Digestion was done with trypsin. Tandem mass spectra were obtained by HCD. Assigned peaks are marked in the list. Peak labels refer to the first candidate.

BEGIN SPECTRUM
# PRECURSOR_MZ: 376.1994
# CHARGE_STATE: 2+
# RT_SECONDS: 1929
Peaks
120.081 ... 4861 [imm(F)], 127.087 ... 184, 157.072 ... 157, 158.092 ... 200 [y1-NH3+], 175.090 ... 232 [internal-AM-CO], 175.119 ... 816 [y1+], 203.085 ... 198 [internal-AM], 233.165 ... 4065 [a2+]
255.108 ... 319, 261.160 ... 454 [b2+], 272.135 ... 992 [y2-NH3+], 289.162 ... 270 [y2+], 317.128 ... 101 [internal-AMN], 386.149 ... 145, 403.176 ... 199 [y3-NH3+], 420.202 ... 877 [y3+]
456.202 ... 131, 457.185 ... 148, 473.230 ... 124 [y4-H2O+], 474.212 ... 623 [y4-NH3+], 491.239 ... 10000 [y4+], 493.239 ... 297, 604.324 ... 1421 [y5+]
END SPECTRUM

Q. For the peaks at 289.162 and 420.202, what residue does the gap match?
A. The match is methionine (M): gap 131.040, residue mass 131.040.

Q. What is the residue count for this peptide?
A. 6 residues in total.

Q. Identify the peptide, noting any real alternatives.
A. FIAMNR (very high, 99%)

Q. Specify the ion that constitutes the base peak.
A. Peak m/z 491.239 -> y4+: the last 4 residues (AMNR), charge 1+.